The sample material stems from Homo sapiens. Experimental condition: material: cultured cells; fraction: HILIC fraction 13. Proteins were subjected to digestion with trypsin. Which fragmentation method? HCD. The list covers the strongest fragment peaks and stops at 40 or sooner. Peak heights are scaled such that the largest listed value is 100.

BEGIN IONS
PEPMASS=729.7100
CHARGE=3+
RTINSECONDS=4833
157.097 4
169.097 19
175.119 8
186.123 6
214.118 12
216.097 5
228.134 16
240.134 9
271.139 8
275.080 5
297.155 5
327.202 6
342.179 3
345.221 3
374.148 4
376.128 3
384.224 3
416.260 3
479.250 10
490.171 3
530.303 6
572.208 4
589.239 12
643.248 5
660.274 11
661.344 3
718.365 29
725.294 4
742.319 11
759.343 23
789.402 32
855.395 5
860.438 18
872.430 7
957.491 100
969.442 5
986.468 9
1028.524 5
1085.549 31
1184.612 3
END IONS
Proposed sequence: (carb)-SNFSLAILNVGAPAAGMNAAVR, good
Modified residues: carbamylation on the N-terminus
Formula: C94H155N29O29S
Theoretical neutral mass: 2186.1266 Da
Protein match: ATP-dependent 6-phosphofructokinase, liver type (PFKL, P17858)
Position in protein: 398-419
Taxon: Homo sapiens
Residues the ladder does not order: S1-N9, A20-V21
Assigned peaks:
y1 +R	175.119
y3 +AV	345.221
y4 +A	416.260
y5 +N	530.303
y6 +M	661.344
y7 +G	718.365
y8 +A	789.402
y9 +A	860.438
y10 +P	957.491
y10^2	479.250
y11 +A	1028.524
y12 +G	1085.549
y13 +V	1184.612
b3-18	374.148
internal-VG	157.097
internal-AP	169.097
internal-NV-28	186.123
internal-NV	214.118
internal-LN	228.134
internal-APA	240.134
internal-NVG	271.139
internal-GAPA	297.155
internal-LNV	327.202
internal-NVGA	342.179
internal-LNVG	384.224